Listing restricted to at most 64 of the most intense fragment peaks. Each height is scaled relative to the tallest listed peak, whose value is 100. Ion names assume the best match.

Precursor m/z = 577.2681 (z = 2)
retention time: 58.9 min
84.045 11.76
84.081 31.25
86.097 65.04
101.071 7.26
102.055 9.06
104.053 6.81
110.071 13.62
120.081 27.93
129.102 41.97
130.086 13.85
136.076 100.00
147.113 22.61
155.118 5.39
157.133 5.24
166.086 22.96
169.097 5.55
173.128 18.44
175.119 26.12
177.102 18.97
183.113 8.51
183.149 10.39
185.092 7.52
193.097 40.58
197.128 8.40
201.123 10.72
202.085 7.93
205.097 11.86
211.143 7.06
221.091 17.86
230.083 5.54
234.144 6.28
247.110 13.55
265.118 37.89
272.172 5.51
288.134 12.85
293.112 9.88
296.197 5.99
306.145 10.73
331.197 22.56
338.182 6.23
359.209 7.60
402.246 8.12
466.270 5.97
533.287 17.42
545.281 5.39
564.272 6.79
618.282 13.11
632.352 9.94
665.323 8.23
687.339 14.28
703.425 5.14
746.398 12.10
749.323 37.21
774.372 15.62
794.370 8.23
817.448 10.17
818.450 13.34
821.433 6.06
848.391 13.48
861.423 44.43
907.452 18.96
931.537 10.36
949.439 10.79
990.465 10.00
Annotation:
175.12  y_1
618.28  y_5
749.32  y_6
848.39  y_7
949.44  y_8
205.10  b_2
306.15  b_3
288.13  b_3-H2O
177.10  a_2
84.05  imm E-H2O
102.06  imm E
104.05  imm M
120.08  imm F
Proposed sequence: GFTVMNEAER [99%]
Monoisotopic mass: 1152.5234 Da | Precursor mass error: -1.5 ppm | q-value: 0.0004 | Taxon: Mus musculus | Precursor neutral mass: 1152.522 Da | Order taken from the database: G1-F2, N6-E9

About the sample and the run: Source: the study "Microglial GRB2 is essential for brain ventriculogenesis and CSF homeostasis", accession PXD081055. Species sampled: Mus musculus. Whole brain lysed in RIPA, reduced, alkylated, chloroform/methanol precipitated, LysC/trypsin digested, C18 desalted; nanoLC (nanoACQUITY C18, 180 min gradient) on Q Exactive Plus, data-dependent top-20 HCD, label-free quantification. Recorded for this sample: material: whole brain; genotype: wild type (Grb2 fl/fl control). Proteolysis: trypsin. Note that the data were acquired on Q Exactive Plus with HCD fragmentation.